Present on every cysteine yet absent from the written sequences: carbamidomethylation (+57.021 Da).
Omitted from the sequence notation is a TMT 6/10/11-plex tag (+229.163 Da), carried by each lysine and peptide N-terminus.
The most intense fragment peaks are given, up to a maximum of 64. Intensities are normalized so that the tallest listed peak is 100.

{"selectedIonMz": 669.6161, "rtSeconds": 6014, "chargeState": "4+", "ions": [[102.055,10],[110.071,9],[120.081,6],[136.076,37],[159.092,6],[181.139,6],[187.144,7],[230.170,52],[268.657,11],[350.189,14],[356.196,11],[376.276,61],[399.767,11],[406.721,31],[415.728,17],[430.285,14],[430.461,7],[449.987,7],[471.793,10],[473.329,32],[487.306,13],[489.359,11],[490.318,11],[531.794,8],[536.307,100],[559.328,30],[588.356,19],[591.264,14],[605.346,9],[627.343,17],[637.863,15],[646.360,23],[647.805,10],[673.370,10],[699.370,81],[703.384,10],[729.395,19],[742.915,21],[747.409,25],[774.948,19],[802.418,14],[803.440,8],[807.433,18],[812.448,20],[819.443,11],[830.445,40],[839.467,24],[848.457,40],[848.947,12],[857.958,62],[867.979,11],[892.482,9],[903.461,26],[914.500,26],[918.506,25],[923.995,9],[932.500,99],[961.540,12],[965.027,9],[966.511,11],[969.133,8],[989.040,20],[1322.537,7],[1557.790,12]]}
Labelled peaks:
y1: 376.276
y2: 536.307
y2^2+: 268.657
y3: 699.370
y3^2+: 350.189
y4: 812.448
y8^2+: 742.915
y9^2+: 807.433
y10^2+: 857.958
y11^2+: 914.500
y12^2+: 965.027
b2: 430.285
b3: 559.328
b4: 646.360
b5: 747.409
b6: 848.457
b7: 961.540
b10^2+: 774.948
b11^2+: 839.467
b12^2+: 867.979
b13^2+: 932.500
b14^2+: 989.040
y10-18^2+: 848.947
b5-18: 729.395
b6-18: 830.445
b13-17^2+: 923.995
parent^3+: 892.482
EK internal: 487.306
TEK internal: 588.356
EKEG internal: 673.370
Imm-E: 102.055
Imm-Y: 136.076
whole tag: 230.170
Ranked matches:
* SLESTTLTEKEGEIYCK - 99%
Modifications: only the fixed ones
Molecular formula: C108[13C]12H198N23[15N]3O39S
Calculated monoisotopic mass: 2674.4344 Da
Cleavages seen: 15 of 16
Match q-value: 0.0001
Residues whose order the peaks leave open: S1-L2

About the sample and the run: Sample source (organism): Felis catus. Conditions of this sample: material: kidney medulla. Enzymatic digestion was performed using trypsin. Spectrometer: Orbitrap Fusion Lumos.